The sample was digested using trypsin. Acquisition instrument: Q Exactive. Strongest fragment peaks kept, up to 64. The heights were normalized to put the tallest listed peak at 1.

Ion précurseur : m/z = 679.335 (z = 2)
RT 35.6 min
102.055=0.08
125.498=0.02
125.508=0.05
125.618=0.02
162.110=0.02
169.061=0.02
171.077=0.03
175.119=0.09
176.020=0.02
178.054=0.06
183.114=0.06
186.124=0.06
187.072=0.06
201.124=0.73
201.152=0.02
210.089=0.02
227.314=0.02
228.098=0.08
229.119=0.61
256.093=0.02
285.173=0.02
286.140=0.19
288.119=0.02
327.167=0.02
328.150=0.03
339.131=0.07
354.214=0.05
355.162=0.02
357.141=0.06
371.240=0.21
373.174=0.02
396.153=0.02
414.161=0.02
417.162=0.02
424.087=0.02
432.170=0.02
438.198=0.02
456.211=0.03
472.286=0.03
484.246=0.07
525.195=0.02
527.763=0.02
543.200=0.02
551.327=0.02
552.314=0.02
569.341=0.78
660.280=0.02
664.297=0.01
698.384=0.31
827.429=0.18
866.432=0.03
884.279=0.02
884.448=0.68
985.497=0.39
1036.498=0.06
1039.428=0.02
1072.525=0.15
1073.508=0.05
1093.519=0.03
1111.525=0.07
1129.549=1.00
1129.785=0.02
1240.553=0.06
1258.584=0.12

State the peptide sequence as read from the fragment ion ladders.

For precursor m/z 679.335 and charge 2+: neutral mass 1356.655 Da.

The y series goes from the C-terminus, and its starting value is water plus a proton (19.018):
y1 175.119: +156.101 = R
y3 371.240: +196.121 = tentatively P + V, order unknown
y4 472.286: +101.046 = T
y5 569.341: +97.055 = P
y6 698.384: +129.043 = E
y7 827.429: +129.045 = E
y8 884.448: +57.019 = G
y9 985.497: +101.049 = T
y10 1072.525: +87.028 = S
y11 1129.549: +57.024 = G
y12 1258.584: +129.035 = E
Taking the last y ion from MH+ leaves 99.08 = V

Start at 1.007 (a proton) and follow the b series from the N-terminus:
b2 229.119: +228.112 = tentatively D + L/I, or E + V, or M + P, order unknown
b3 286.140: +57.021 = G
b4 373.174: +87.034 = S
b? 660.280: +287.106 = a gap (residues unknown)

The steps fix VEGSTGEEPT[196.121]R, where a mass stands for residues that they leave open.

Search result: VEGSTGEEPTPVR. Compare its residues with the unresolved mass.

196.121 Da is PV, whose residues add up to 196.121.
Calculated mass 1356.652 Da; observed 1356.655 Da.

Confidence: 0.99
Identified fragments: 175.119 = y1; 371.240 = y3; 472.286 = y4; 569.341 = y5; 698.384 = y6; 827.429 = y7; 884.448 = y8; 985.497 = y9; 1072.525 = y10; 1129.549 = y11; 1258.584 = y12; 229.119 = b2; 286.140 = b3; 373.174 = b4; 660.280 = b7; 354.214 = y3-NH3; 551.327 = y5-H2O; 552.314 = y5-NH3; 866.432 = y8-H2O; 484.246 = y9-H2O 2+; 527.763 = y10-H2O 2+; 355.162 = b4-H2O; 456.211 = b5-H2O; 201.124 = a2; 169.061 = int. EG-H2O; 187.072 = int. EG; 288.119 = int. TGE; 328.150 = int. EPT; 417.162 = int. TGEE; 102.055 = imm(E)